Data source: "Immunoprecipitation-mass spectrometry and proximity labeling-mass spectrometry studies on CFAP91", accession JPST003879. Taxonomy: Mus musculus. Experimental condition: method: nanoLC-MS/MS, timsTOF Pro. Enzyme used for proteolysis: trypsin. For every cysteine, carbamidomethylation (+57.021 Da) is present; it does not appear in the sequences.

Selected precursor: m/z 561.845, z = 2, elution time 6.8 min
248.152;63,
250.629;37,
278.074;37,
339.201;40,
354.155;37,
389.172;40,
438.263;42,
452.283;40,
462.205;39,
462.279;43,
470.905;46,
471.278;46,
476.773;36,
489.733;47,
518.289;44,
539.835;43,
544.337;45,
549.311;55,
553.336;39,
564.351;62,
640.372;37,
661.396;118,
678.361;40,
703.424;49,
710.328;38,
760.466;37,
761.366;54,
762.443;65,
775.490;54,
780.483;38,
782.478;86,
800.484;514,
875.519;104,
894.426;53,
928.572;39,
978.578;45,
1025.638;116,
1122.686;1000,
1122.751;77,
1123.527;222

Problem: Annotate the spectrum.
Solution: 462.279 y4 | 703.424 y6 | 800.484 y7 | 928.572 y8 | 1025.638 y9 | 661.396 b6 | 875.519 b8 | 438.263 b8^2 | 782.478 y7-H2O | 553.336 precursor-NH3^2 | 339.201 internal PQI | 452.283 internal PQII

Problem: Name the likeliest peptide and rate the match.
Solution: PPKPQIITTK (confident)

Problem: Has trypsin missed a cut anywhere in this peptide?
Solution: No missed cleavages.

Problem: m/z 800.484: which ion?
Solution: It is y7 at m/z 800.484: the last 7 residues (PQIITTK), charge 1+.

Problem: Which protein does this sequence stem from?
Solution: Cilia- and flagella-associated protein 91 (Cfap91, Q8BRC6), residues 419 to 428.

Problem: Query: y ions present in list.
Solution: y4, y6, y7, y8 and y9.